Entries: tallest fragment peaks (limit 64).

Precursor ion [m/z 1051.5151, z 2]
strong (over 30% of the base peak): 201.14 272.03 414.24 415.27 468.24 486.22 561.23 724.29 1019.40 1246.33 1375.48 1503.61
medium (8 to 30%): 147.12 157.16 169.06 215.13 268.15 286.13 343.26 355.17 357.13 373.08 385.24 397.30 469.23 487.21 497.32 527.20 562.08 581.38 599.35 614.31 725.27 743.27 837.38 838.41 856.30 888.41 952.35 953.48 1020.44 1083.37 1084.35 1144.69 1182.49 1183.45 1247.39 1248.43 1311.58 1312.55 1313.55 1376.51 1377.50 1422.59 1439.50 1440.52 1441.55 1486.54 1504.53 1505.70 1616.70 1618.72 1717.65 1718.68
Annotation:
- 147.12: y1
- 201.14: b2
- 272.03: b3
- 357.13: a4
- 385.24: b4
- 414.24: y4
- 415.27: y4 isotope
- 468.24: b5-H2O
- 469.23: b5-H2O isotope
- 486.22: b5
- 487.21: b5 isotope
- 561.23: y5
- 562.08: y5 isotope
- 581.38: b6-H2O
- 599.35: b6
- 724.29: y6
- 743.27: y12-H2O++
- 837.38: y7
- 856.30: b8
- 952.35: y8
- 953.48: y8 isotope
- 1019.40: b9
- 1020.44: b9 isotope
- 1083.37: y9
- 1084.35: y9 isotope
- 1246.33: y10
- 1247.39: y10 isotope
- 1375.48: y11
- 1376.51: y11 isotope
- 1486.54: y12-NH3
- 1503.61: y12
- 1504.53: y12 isotope
- 1616.70: y13
- 1717.65: y14
- 1718.68: y14 isotope
Call: AEAITLQEYMDLYM[Oxidation]PAVK (0.99)
Mods: oxidation on M14; Theoretical neutral mass: 2101.0112 Da; Error: +2.1 ppm; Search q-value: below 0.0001; Taxon: Filifactor alocis; Observed mass: 2101.016 Da

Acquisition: Source species: Filifactor alocis. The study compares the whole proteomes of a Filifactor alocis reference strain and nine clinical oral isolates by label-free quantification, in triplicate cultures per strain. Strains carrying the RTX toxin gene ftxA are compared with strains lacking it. Plate-grown cells (FAA, anaerobic, 3 days) suspended in PBS, digested with PreOmics iST kit; nano-LC C18 (EASY-Spray) 110 min gradient, Orbitrap Fusion DDA, HCD ion trap MS/MS; pooled reference sample for Progenesis label-free quantification. Protein cleavage by trypsin. Acquisition details: instrument Orbitrap Fusion, fragmentation HCD. Fragments were measured at unit resolution, so match them within 0.5 m/z.